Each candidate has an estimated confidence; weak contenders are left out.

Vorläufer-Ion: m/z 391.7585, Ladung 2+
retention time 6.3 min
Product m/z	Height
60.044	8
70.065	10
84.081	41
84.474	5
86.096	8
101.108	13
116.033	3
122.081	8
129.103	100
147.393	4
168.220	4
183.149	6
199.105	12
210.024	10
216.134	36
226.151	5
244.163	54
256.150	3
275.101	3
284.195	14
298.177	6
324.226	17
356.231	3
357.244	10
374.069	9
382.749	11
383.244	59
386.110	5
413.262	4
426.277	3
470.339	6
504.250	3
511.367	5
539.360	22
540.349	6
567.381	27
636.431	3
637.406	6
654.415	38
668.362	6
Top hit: KSPILPK
Assignment confidence: 0.98
Next best: nothing close
Modifications: none | Calculated monoisotopic mass: 781.5062 Da | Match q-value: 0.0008
Matched peaks: immonium S (60.044); immonium P (70.065); immonium K-NH3 (84.081); immonium L/I (86.096); a1 (101.108); y1-H2O (129.103); b2-NH3 (199.105); b2 (216.134); y2 (244.163); y5 2+ (284.195); int SPI (298.177); int PIL (324.226); y3 (357.244); p-H2O 2+ (382.749); p-NH3 2+ (383.244); b4 (426.277); y4 (470.339); b5 (539.360); y5 (567.381); y6 (654.415)

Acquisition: Proteins were digested with trypsin. Fragmented by CID.